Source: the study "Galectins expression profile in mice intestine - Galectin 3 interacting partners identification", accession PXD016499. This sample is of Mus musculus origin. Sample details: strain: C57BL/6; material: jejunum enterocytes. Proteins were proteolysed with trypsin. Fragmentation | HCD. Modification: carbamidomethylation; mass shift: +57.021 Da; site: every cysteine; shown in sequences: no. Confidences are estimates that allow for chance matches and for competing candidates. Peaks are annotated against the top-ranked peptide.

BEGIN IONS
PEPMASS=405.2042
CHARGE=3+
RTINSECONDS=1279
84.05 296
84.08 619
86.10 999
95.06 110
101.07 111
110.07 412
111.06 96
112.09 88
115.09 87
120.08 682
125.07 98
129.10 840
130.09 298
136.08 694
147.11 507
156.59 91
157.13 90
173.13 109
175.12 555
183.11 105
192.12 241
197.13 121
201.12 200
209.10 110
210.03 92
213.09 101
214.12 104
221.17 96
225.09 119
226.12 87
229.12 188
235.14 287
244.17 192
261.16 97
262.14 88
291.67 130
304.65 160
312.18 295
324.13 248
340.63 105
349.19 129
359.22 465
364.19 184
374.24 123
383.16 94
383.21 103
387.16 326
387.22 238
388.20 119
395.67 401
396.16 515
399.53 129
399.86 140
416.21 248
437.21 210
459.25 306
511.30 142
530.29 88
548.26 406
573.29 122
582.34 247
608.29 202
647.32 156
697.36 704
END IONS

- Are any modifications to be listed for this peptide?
  The answer is no.

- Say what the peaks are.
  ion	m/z
imm. E-18	84.05
imm. H	110.07
imm. R-17	112.09
imm. F	120.08
y2(2+)	156.59
y1	175.12
b5(2+)	304.65
y2	312.18
precursor-17(3+)	399.53
precursor-17(3+) iso1	399.86
y3	459.25
b5	608.29

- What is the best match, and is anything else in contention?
  HRAENFFHR
Probability: 0.95
Alternative assignments: -
Probably mixed in: IDAHLNK (2+, m/z 405.73): y1 147.11, b2 229.12, y2 261.16, y3 374.24, b4 437.21, y4 511.30, y6 697.36